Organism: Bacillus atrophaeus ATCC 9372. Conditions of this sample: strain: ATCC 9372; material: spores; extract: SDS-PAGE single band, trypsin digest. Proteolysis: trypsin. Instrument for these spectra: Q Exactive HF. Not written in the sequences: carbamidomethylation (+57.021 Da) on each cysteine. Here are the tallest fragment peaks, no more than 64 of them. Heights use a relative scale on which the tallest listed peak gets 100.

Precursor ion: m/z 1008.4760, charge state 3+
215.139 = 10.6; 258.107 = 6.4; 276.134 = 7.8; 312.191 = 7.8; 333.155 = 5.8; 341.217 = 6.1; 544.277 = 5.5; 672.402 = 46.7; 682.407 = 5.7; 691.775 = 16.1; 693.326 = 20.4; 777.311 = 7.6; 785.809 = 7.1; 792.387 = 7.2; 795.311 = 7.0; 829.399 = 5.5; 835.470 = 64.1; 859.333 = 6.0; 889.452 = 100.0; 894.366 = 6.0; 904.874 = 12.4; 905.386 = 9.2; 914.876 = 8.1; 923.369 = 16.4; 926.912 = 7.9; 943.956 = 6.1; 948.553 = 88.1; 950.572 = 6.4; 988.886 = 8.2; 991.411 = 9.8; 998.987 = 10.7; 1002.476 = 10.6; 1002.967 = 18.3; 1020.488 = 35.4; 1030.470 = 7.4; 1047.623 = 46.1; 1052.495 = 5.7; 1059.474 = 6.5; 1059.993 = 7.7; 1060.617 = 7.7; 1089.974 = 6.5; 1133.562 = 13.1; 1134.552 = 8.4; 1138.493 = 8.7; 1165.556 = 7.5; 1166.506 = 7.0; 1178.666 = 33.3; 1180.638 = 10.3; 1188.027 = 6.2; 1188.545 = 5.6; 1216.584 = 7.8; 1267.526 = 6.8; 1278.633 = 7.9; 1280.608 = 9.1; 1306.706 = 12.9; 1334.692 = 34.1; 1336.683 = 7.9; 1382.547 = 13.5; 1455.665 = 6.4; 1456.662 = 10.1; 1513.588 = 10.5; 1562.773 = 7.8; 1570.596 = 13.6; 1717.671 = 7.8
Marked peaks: 276.13: FQ internal; 333.16: GFQ internal; 672.40: y6; 691.78: b11^2; 785.81: b13^2; 835.47: y7; 859.33: b14^2; 914.88: b15-17^2; 923.37: b15^2; 948.55: y8; 988.89: b16^2; 991.41: b8; 1002.48: p-18^3; 1047.62: y9; 1138.49: b9; 1178.67: y10; 1267.53: b10; 1306.71: y11; 1382.55: b11; 1513.59: b12; 1570.60: b13; 1717.67: b14
Peptide call: TPYYHAEEFEDMGFQMVIYPVTSLR (0.90)
Explained intensity: 48%
Cleavages seen: 12 of 24
Species: Bacillus atrophaeus